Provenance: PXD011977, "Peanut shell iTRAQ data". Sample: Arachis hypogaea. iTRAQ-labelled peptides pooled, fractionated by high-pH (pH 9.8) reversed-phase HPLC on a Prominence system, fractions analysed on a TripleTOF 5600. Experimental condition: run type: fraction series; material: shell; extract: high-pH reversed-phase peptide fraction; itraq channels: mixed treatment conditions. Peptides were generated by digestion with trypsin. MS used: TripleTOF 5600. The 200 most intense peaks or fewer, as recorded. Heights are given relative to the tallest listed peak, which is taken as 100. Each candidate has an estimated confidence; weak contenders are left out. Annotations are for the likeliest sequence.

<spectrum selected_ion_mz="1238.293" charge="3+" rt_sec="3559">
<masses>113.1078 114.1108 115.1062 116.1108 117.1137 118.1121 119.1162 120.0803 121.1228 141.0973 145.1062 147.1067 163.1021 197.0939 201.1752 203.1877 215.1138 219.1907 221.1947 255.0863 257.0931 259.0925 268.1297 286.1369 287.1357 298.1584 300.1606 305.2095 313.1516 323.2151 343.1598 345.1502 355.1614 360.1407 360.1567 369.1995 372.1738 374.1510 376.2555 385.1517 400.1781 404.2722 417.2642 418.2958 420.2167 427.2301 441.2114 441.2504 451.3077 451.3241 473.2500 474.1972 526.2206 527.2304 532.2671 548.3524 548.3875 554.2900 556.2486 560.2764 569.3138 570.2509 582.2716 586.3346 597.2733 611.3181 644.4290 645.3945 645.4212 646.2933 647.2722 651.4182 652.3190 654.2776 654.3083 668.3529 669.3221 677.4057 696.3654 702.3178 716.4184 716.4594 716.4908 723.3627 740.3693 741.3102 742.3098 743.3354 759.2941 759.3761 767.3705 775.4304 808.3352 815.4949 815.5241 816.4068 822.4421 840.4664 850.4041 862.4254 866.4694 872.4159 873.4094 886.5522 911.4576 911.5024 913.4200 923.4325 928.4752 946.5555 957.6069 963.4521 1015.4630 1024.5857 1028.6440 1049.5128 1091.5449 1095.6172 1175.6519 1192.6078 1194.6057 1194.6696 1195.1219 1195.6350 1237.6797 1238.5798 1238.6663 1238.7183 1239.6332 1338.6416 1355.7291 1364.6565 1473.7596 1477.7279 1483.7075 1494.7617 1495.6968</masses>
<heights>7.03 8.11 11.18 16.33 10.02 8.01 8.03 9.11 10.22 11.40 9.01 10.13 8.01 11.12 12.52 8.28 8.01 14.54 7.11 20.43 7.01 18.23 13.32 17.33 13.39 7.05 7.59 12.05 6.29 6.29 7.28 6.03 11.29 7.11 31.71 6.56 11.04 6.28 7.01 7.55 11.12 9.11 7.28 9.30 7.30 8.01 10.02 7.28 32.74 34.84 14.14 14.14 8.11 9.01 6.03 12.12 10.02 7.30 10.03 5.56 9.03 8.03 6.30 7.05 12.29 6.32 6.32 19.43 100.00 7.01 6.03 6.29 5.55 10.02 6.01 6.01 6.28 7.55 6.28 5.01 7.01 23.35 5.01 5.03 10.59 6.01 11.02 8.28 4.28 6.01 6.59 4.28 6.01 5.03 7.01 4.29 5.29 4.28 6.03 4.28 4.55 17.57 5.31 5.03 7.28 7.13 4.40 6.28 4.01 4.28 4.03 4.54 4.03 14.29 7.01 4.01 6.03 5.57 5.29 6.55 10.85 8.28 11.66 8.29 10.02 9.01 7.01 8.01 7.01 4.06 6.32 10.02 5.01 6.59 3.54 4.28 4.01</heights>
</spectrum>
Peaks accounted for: y1 +K(+304.21) 451.3241 | y3 +PP 645.4212 | y3 2+ 323.2151 | y4 +A 716.4594 | y5 +V 815.5241 | y6 +A 886.5522 | y7 +A 957.6069 | y8 +A 1028.6440 | y25 2+ 1364.6565 | y27 2+ +LL 1477.7279 | b3 +(+42.01)-ATA 286.1369 | b4 +N 400.1781 | b8 872.4159 | b2-H2O 197.0939 | b3-H2O 268.1297 | b7-H2O 741.3102 | b7-NH3 742.3098 | int. TAN 287.1357 | int. PSQ 313.1516 | int. AAAE 343.1598 | int. PFD 360.1567 | int. PSQQ 441.2114 | int. NPFD 474.1972 | int. PSQQL 554.2900 | whole tag 305.2095 | reporter 113.1078 | reporter 114.1108 | reporter 115.1062 | reporter 116.1108 | reporter 117.1137 | reporter 118.1121 | reporter 119.1162 | reporter 121.1228
Best hit: (+42.01)-ATANPFDLLGDDAEDPSQQLAAAEAMAAAVAPPK(+304.21) (90%)
Modified residues: acetylation on the N-terminus and an iTRAQ 8-plex tag on K34; Elemental formula: C154[13C]7H254N41[15N]O56S; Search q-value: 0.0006; Precursor neutral mass: 3711.857 Da